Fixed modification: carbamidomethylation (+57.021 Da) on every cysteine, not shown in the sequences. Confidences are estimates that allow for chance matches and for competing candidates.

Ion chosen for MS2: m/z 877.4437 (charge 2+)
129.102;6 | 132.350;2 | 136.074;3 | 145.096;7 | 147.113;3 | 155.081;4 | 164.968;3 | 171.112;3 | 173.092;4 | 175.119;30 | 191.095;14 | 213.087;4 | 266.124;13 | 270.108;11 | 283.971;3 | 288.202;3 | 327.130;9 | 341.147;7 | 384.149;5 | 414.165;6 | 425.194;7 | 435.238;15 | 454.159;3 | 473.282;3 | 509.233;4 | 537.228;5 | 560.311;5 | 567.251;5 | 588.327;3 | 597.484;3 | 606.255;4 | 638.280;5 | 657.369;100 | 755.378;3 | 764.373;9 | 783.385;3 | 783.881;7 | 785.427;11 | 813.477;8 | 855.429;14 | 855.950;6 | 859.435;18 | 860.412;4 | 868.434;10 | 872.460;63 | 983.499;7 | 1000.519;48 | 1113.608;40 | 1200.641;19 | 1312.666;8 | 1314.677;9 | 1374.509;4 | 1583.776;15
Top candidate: VAGPDNSLQSQPSNAIR
Probability: 99%
Protein match: Probable acetyl-CoA acetyltransferase (SRIMR7_12435, A0ABY3Z019) | Species: Streptomyces rimosus | Observed mass: 1752.873 Da | Residues the ladder does not order: V1-A2, G3-D5, N14-A15
Annotation:
  657.369 y6
  872.460 y8
  1000.519 y9
  1113.608 y10
  175.119 y1
  1200.641 y11
  1583.776 y15
  855.429 y8-NH3
  785.427 y7
  270.108 int GPD
  868.434 precursor-H2O(2+)
  1314.677 y12
  327.130 int PDN
  783.881 y15-NH3(2+)
  341.147 int AGPD
  983.499 y9-NH3
  414.165 int PDNS
  537.228 b6-NH3
  384.149 int GPDN
  560.311 y5
  155.081 int GP
  213.087 int PD
  473.282 y4
  783.385 y15-H2O(2+)
  288.202 y2
  171.112 b2

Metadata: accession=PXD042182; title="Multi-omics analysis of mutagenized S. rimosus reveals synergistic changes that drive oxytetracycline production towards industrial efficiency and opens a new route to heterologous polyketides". Organism(s): Streptomyces rimosus subsp. rimosus. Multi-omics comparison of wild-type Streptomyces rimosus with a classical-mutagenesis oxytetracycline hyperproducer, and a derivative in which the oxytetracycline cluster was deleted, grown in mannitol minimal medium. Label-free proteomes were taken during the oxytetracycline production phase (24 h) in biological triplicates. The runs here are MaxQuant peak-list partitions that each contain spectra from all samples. Recorded for this sample: material: cells. Proteins were cut into peptides with trypsin. Acquisition instrument: Q Exactive HF. Multiply charged fragments may be listed at their singly charged m/z, since the data were charge-deconvoluted.